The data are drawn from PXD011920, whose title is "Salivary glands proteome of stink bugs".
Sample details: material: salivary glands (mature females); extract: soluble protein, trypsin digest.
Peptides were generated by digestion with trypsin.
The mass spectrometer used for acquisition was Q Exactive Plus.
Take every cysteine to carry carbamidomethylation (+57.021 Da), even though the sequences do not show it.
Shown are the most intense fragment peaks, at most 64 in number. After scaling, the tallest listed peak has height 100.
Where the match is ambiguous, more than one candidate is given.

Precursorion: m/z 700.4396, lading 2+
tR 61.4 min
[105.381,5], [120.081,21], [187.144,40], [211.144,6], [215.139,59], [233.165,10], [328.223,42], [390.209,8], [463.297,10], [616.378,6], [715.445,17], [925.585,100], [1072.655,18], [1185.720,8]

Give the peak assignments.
[(120.081, "imm. F"), (187.144, "a2"), (211.144, "int. PL"), (215.139, "b2"), (328.223, "b3"), (390.209, "y3"), (463.297, "y8^2"), (616.378, "y5"), (715.445, "y6"), (925.585, "y8"), (1072.655, "y9")]

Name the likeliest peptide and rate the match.
TLLFPLVIISQR
Reliability: 99%

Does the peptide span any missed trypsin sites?
No missed cleavages.

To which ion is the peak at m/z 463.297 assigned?
Ion: y8^2. m/z: 463.297. Corresponds to the last 8 residues (PLVIISQR), charge 2+.